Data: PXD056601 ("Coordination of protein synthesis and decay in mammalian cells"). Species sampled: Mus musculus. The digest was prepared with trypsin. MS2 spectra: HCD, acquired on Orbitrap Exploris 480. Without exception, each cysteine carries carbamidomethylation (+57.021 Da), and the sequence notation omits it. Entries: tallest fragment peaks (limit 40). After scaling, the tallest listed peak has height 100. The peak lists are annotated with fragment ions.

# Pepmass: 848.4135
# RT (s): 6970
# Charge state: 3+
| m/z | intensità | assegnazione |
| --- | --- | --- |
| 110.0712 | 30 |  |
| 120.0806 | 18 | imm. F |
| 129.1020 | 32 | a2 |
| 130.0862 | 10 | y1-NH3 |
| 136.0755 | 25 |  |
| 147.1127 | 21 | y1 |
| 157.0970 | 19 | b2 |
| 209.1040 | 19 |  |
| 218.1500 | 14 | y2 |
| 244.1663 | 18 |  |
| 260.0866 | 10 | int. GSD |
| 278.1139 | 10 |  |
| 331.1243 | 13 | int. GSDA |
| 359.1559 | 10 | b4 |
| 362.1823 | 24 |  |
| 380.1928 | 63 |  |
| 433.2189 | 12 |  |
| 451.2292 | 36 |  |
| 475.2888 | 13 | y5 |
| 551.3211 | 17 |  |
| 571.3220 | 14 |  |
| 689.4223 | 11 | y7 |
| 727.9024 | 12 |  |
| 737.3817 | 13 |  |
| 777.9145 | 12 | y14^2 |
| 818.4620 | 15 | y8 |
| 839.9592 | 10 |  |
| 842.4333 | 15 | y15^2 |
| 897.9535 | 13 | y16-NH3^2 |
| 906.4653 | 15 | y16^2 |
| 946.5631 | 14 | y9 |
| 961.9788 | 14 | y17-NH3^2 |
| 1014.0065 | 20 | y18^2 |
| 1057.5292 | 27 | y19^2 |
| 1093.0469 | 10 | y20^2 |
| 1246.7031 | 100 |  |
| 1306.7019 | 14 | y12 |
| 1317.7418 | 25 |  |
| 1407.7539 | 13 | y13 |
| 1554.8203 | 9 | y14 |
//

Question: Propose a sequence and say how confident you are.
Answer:
#1 VGSDASSQQEFTSCLKETLSGLAK (confidence 99%)
Apparently also in the isolation window: ELHAPLTVVADGLFSK [z=2] - b3 380.19, b4 451.23, y5 551.32, y7 737.38, y12 1246.70, y13 1317.74